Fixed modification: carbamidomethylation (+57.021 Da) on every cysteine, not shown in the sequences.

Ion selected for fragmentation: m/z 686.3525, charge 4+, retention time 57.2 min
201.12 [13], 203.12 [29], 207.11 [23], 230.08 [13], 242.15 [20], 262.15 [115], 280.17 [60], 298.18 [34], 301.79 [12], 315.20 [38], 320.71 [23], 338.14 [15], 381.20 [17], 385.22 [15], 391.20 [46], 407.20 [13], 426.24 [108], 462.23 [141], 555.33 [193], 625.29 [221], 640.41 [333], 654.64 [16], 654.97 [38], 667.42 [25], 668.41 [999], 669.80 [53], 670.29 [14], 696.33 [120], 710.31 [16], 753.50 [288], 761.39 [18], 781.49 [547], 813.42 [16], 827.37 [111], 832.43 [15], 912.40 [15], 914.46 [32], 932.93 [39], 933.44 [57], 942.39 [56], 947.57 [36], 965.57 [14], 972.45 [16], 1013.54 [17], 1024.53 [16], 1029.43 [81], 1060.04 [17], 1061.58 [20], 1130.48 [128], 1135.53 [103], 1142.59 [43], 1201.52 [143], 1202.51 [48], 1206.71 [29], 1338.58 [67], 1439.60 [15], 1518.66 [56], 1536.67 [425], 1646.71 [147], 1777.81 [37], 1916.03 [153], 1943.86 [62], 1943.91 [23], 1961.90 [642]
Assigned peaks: y(2) = 262.15 | y(3) = 391.20 | y(4) = 462.23 | y(5) = 625.29 | y(6) = 696.33 | y(7) = 827.37 | y(8) = 942.39 | y(9) = 1029.43 | y(10) = 1130.48 | y(11) = 1201.52 | y(12) = 1338.58 | y(12)++ = 669.80 | y(14) = 1536.67 | y(16) = 1777.81 | y(17)++ = 932.93 | y(18) = 1961.90 | y(18)+++ = 654.64 | b(3) = 385.22 | b(5) = 555.33 | b(6) = 668.41 | b(7) = 781.49 | b(9) = 965.57 | b(11) = 1206.71 | b(18) = 1916.03 | y(14)-H2O = 1518.66 | y(15)-H2O = 1646.71 | y(18)-H2O = 1943.91 | y(18)-H2O++ = 972.45 | b(9)-H2O = 947.57 | a(6) = 640.41 | a(7) = 753.50 | int. SI = 201.12 | int. IQ = 242.15 | int. IPS-H2O = 280.17 | int. IPS = 298.18 | int. PTHA = 407.20 | int. PSIQ = 426.24
Possible identities:
* IRDLGIIPSIQPTHATSDMAYAESR: secure, 99%
Explained intensity: 88%
Backbone bonds with an ion: 18 of 24
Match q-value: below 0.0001
Neutral mass: 2741.381 Da

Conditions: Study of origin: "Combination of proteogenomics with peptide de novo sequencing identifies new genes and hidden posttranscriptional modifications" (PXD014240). Species: Sordaria macrospora. Sample conditions: strain: R19027 (wild type); genotype: wild type; genome: PRJNA391581; material: mycelium; time: 7 days; medium: BMM liquid medium; method: trypsin digestion, pH 8. The digestion used trypsin.